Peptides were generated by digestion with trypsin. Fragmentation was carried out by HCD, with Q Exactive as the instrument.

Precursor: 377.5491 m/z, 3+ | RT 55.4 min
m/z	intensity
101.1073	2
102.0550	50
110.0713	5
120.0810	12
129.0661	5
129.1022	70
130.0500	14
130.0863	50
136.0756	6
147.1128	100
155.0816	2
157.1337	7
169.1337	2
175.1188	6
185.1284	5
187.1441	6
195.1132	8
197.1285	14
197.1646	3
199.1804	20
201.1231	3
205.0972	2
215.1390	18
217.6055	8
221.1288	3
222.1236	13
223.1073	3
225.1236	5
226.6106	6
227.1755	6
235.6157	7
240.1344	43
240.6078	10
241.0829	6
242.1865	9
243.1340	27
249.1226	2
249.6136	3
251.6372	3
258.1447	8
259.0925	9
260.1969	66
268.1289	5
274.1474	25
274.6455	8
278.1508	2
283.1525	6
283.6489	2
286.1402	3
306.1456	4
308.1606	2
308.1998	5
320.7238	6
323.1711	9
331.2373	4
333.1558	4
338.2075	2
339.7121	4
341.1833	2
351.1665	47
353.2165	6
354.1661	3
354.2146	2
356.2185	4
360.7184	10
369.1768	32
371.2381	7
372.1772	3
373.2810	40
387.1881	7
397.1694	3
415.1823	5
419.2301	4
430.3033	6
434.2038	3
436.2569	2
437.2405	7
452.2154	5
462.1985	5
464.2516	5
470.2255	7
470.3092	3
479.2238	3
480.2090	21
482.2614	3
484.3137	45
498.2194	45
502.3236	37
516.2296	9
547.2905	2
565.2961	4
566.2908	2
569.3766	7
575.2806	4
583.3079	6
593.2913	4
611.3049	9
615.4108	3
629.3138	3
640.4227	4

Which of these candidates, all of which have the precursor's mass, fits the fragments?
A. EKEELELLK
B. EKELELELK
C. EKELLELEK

EKEELELLK, option A. How many b and y ions does each candidate match? 10 for A, 6 for B and 3 for C.

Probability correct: 99%
Peak identities:
- y1 +K, 147.1128
- y2 +L, 260.1969
- y3 +L, 373.2810
- y3 2+, 187.1441
- y4 +E, 502.3236
- y5 +L, 615.4108
- b2 +EK, 258.1447
- b3 +E, 387.1881
- b4 +E, 516.2296
- b5 +L, 629.3138
- y1-H2O, 129.1022
- y1-NH3, 130.0863
- y2-H2O, 242.1865
- y4-H2O, 484.3137
- b2-H2O, 240.1344
- b3-H2O, 369.1768
- b4-H2O, 498.2194
- b4-H2O 2+, 249.6136
- b5-H2O, 611.3049
- a1, 102.0550
- LL-CO internal, 199.1804
- EL-CO internal, 215.1390
- EL-H2O internal, 225.1236
- LL internal, 227.1755
- EE-H2O internal, 241.0829
- EL internal, 243.1340
- EE internal, 259.0925
- LEL-H2O internal, 338.2075
- EEL-H2O internal, 354.1661
- LEL internal, 356.2185
- EEL internal, 372.1772
- immonium K, 101.1073